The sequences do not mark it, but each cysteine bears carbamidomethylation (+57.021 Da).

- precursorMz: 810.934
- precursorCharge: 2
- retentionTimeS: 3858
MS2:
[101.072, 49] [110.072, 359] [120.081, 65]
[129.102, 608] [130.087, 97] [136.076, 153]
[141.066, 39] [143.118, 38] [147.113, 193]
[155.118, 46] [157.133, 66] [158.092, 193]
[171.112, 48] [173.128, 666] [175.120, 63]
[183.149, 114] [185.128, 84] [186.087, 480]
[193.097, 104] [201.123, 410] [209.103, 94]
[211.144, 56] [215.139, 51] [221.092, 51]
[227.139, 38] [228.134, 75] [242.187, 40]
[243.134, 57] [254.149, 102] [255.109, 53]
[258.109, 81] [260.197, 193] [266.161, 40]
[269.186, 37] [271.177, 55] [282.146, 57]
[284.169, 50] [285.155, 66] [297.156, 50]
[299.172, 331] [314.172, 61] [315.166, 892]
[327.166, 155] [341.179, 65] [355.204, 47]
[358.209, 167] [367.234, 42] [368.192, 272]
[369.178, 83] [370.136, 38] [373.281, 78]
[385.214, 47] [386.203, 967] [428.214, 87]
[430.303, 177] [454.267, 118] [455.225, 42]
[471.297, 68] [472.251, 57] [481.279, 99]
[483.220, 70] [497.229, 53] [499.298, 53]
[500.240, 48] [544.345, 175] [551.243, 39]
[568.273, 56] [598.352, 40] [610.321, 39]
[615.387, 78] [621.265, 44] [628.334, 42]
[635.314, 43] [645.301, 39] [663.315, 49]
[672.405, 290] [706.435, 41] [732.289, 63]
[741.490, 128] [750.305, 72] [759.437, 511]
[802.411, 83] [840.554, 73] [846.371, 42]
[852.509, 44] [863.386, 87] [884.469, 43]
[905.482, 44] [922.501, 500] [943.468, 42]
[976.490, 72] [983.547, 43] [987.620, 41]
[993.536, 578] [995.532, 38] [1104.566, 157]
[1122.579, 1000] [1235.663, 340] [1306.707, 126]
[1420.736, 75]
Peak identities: 129.102: y1-H2O+, 130.087: y1-NH3+, 136.076: imm Y, 143.118: internal-GI-CO, 147.113: y1+, 157.133: internal-AI-CO, 158.092: internal-NA-CO, 171.112: internal-GI, 173.128: a2+, 185.128: internal-AI, 186.087: internal-NA, 201.123: b2+, 215.139: internal-IE-CO, 228.134: internal-IN, 242.187: y2-H2O+, 243.134: internal-IE, 260.197: y2+, 285.155: internal-NGI, 297.156: b3-H2O+, 299.172: internal-INA, 314.172: internal-AIE, 315.166: b3+, 358.209: a4+, 368.192: b4-H2O+, 369.178: b4-NH3+, 373.281: y3+, 386.203: b4+, 428.214: internal-NAIE, 430.303: y4+, 481.279: b5-H2O+, 544.345: y5+, 598.352: y6-NH3+, 610.321: b6-H2O+, 615.387: y6+, 628.334: b6+, 672.405: y7+, 759.437: y8+, 922.501: y9+, 993.536: y10+, 1104.566: y11-H2O+, 1122.579: y11+, 1235.663: y12+, 1306.707: y13+, 1420.736: y14+
ID: SINAIEAYSGANGILK
Conf.: almost certain, 99%
PTMs: none
Theoretical neutral mass: 1619.8519 Da
Share of listed intensity explained: 74%
Protein: 3-hydroxyisobutyrate dehydrogenase, mitochondrial (HIBADH, P31937)
Protein positions: 106-121
Species: Homo sapiens
Order not shown by the fragments: S1-I2

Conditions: Material from Homo sapiens was analysed. Conditions of this sample: material: liver tissue; method: LC-MS/MS, Q Exactive HF. Fragmentation by HCD.